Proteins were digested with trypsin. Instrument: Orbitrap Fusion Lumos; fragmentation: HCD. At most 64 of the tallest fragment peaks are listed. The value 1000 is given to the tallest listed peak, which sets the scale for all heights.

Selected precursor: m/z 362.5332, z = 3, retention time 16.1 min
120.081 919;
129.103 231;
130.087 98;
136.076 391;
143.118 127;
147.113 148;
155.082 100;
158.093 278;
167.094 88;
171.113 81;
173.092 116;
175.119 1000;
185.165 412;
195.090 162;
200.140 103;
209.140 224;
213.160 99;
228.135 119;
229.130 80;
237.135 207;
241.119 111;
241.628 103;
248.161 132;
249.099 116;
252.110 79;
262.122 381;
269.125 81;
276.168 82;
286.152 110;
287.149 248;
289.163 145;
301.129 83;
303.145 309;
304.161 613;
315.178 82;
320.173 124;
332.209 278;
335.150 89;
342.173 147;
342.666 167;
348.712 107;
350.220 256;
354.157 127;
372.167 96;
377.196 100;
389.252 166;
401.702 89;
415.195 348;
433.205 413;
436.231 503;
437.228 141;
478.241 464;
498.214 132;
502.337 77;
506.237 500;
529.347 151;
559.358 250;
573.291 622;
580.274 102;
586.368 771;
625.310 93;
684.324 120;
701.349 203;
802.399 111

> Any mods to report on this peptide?
No modification to report.

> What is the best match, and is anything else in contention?
  LVATQHFNR 0.99

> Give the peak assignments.
120.081 -> imm(F), 158.093 -> y1-NH3, 175.119 -> y1, 185.165 -> a2, 213.160 -> b2, 287.149 -> y4^2, 289.163 -> y2, 342.666 -> y5-NH3^2, 401.702 -> y6^2, 436.231 -> y3, 478.241 -> y8-NH3^2, 573.291 -> y4, 684.324 -> y5-NH3, 701.349 -> y5, 802.399 -> y6
Another precursor seems to contribute: YRGEFEER (3+, m/z 362.51): 304.161 -> y2, 320.173 -> b2, 377.196 -> b3, 433.205 -> y3, 506.237 -> b4, 580.274 -> y4